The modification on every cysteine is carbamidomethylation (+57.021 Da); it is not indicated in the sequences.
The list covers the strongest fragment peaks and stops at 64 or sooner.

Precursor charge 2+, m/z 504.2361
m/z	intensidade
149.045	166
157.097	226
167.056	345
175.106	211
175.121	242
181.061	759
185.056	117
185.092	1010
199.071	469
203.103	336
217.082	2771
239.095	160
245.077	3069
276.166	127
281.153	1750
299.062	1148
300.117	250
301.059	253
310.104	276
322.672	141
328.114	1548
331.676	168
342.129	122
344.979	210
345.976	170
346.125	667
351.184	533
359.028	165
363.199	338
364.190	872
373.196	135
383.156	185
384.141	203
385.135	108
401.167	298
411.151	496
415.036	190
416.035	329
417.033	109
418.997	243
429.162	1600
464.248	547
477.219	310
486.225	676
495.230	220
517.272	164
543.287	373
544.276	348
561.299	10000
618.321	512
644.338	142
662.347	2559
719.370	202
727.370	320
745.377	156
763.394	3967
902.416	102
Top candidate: DETTPTSTR - 99%
PTMs: none; Formula: C39H66N12O19; Calculated monoisotopic mass: 1006.4567 Da; Precursor mass error: +0.9 ppm; Share of listed intensity explained: 75%; Order not shown by the fragments: D1-E2
Explained peaks: [(175.121, "y_1"), (185.092, "internal TT-H2O"), (203.103, "internal TT"), (217.082, "a_2"), (245.077, "b_2"), (276.166, "y_2"), (281.153, "y_5(2+)"), (322.672, "y_6-H2O(2+)"), (328.114, "b_3-H2O"), (331.676, "y_6(2+)"), (346.125, "b_3"), (363.199, "y_3"), (373.196, "y_7-H2O(2+)"), (429.162, "b_4-H2O"), (464.248, "y_4"), (495.230, "precursor-H2O(2+)"), (543.287, "y_5-H2O"), (544.276, "y_5-NH3"), (561.299, "y_5"), (644.338, "y_6-H2O"), (662.347, "y_6"), (745.377, "y_7-H2O"), (763.394, "y_7")]

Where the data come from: Sample from Homo sapiens. Fragmentation was carried out by HCD.